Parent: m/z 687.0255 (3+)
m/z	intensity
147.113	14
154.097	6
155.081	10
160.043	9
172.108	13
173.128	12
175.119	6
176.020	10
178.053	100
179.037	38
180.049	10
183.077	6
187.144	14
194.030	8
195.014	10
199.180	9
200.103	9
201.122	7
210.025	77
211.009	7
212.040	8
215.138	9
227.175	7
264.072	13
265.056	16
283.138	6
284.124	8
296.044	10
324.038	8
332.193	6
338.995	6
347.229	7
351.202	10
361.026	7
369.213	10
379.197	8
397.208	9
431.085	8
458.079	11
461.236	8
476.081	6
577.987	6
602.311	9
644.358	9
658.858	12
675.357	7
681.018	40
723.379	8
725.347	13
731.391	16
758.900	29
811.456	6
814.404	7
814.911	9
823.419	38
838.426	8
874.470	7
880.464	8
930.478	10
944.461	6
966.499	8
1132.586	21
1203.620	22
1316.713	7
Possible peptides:
1. QATLEAEIAGESKSPAESIK	99%
Modifications: none
Formula: C87H147N23O34
Share of listed intensity explained: 39%
Protein: Valine--tRNA ligase, mitochondrial (VARS2, Q5ST30)
Taxon: Homo sapiens
Identified fragments: 147.113 [y1] | 172.108 [a2] | 183.077 [b2-17] | 200.103 [b2] | 283.138 [b3-18] | 284.124 [b3-17] | 347.229 [y3] | 397.208 [b4-17] | 602.311 [y12^2+] | 644.358 [y6] | 658.858 [y13^2+] | 681.018 [p-18^3+] | 723.379 [y14^2+] | 725.347 [b7-18] | 731.391 [y7] | 758.900 [y15^2+] | 814.404 [y16-18^2+] | 814.911 [y16-17^2+] | 823.419 [y16^2+] | 838.426 [b8-18] | 930.478 [y18^2+] | 966.499 [b10-18] | 1132.586 [y11] | 1203.620 [y12] | 1316.713 [y13]

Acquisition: The study covers Homo sapiens and Mus musculus. Cleavage enzyme: trypsin. The spectra were recorded on Q Exactive.